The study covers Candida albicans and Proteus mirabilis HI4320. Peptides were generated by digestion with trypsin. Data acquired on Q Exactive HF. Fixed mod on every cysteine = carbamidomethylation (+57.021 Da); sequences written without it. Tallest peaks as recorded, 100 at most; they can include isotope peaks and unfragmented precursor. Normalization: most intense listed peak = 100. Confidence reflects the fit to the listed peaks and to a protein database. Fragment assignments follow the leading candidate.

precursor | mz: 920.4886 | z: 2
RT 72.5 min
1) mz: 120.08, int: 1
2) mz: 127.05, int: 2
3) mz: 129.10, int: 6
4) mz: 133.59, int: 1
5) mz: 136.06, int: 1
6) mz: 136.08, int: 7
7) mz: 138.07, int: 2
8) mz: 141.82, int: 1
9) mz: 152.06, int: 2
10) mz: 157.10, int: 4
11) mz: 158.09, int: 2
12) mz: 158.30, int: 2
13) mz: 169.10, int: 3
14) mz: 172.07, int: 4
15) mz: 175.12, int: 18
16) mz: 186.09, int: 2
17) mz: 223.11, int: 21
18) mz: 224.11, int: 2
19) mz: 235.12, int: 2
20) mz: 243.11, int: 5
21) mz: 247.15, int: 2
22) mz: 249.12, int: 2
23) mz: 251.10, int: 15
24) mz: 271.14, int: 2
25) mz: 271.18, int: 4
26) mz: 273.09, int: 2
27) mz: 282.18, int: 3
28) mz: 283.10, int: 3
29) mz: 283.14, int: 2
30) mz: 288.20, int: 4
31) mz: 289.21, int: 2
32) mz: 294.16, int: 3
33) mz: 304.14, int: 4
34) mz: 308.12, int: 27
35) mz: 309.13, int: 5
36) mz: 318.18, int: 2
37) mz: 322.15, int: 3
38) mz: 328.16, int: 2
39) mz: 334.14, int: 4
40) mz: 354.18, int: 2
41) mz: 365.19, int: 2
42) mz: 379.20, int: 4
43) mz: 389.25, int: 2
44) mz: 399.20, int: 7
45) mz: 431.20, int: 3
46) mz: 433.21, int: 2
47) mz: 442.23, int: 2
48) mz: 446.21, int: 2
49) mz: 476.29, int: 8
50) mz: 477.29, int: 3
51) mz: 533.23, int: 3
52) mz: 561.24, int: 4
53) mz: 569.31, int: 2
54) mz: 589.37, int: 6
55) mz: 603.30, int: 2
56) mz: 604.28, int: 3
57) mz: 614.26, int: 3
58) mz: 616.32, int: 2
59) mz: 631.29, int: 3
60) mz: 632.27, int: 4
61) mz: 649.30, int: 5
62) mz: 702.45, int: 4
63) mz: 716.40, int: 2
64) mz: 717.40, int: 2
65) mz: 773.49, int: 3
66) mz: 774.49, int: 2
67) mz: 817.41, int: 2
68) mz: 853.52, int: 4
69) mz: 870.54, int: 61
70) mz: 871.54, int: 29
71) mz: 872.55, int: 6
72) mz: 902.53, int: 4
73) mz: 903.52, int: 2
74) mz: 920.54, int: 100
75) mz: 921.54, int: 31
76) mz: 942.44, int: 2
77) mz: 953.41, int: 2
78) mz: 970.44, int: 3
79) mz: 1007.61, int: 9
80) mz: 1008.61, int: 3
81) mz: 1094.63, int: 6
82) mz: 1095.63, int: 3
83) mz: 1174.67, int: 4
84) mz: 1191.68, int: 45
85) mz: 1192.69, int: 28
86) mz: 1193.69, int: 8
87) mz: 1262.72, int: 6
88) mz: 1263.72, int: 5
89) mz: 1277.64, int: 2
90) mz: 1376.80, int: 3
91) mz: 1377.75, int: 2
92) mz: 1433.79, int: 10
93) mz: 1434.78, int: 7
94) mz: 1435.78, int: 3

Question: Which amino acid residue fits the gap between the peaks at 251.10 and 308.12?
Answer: Delta = 57.02; match: glycine (G) (residue mass 57.02).

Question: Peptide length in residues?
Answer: A total of 18 residues.

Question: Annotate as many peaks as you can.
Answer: y1 +R = 175.12 | y2 +L = 288.20 | y3 +T = 389.25 | y4 +S = 476.29 | y5 +L = 589.37 | y6 +L = 702.45 | y7 +A = 773.49 | y8 +P = 870.54 | y9 +H = 1007.61 | y10 +S = 1094.63 | y11 +P = 1191.68 | y12 +A = 1262.72 | y14 +GN = 1433.79 | b2 +SY = 251.10 | b3 +G = 308.12 | b7 = 649.30 | b10 +PSH = 970.44 | y1-NH3 = 158.09 | y2-NH3 = 271.18 | y8-NH3 = 853.52 | y11-NH3 = 1174.67 | b5-H2O = 446.21 | b6-NH3 = 561.24 | b7-H2O = 631.29 | b10-NH3 = 953.41 | a2 = 223.11 | a10 = 942.44 | internal GV-CO = 129.10 | internal GV = 157.10 | internal AP = 169.10 | internal GN = 172.07 | internal NA = 186.09 | internal HP = 235.12 | internal GNA = 243.11 | internal VGN = 271.14 | internal PAL = 282.18 | internal NAP = 283.14 | internal PSH-H2O = 304.14 | internal PSH = 322.15 | internal GVGN = 328.16 | immonium Y = 136.08 | a2 M+1 = 224.11 | b3 M+1 = 309.13 | y4 M+1 = 477.29 | y7 M+1 = 774.49 | y8 M+1 = 871.54 | y8 M+2 = 872.55 | y9 M+1 = 1008.61 | y10 M+1 = 1095.63 | y11 M+1 = 1192.69 | y11 M+2 = 1193.69 | y12 M+1 = 1263.72 | y14 M+1 = 1434.78 | y14 M+2 = 1435.78

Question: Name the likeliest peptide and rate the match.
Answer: SYGVGNAPSHPALLSTLR (99%)

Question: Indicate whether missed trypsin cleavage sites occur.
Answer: None were missed.

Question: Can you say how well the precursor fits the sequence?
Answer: The calculated m/z comes out at 920.4892, for an error of -0.7 ppm.

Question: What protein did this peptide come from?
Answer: L-asparaginase 1 (ansA, B4EXT3, Proteus mirabilis), residues 241 to 258.